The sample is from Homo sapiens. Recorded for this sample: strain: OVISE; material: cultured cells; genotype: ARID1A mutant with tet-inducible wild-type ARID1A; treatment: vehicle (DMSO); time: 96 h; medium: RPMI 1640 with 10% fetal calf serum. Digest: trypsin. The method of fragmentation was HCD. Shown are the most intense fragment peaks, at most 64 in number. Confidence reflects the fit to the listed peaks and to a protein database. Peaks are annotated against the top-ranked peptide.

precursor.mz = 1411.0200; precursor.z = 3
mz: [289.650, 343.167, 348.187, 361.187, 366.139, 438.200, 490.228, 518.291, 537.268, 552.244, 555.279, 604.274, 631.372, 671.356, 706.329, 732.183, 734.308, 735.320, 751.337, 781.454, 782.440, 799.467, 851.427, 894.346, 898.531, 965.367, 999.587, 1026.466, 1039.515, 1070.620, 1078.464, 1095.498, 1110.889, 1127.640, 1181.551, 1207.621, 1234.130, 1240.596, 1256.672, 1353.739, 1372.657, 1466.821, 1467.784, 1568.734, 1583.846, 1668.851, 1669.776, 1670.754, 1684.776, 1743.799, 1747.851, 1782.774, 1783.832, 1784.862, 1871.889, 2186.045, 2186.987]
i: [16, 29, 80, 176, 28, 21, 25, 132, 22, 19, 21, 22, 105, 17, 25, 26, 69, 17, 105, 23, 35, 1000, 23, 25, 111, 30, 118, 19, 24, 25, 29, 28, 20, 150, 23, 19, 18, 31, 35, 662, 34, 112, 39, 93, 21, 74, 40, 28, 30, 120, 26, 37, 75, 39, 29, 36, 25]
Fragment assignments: y3 = 348.187, b3 = 361.187, b4 = 490.228, y5 = 518.291, internal PEGATV = 555.279, b5 = 604.274, y6 = 631.372, b6-NH3 = 734.308, b6 = 751.337, y8-H2O = 781.454, y8-NH3 = 782.440, y8 = 799.467, b7-NH3 = 894.346, y9 = 898.531, b8-NH3 = 965.367, y10 = 999.587, y11 = 1070.620, b9-NH3 = 1078.464, b9 = 1095.498, y12 = 1127.640, y13 = 1256.672, y14 = 1353.739, y38(3+) = 1372.657, y15 = 1466.821, y17 = 1668.851, y21 = 2186.045, b19-H2O = 2186.987
Putative IDs:
- NFVENFC[+57.0215]AITGQSLNHVLC[+57.0215]NQDSDLPEGATVPALGLSNK as its M+1 isotope (high, 85%)
Formula: C181H285N51O62S2
Theoretical neutral mass: 4229.0158 Da
Bond coverage: 19 of 38
Species: Homo sapiens
Neutral mass: 4230.038 Da (M+1 peak)
Order not shown by the fragments: F2-V3, C7-I9, T10-L18, C19-D22, S23-D24, P32-A33, G35-L36, S37-K39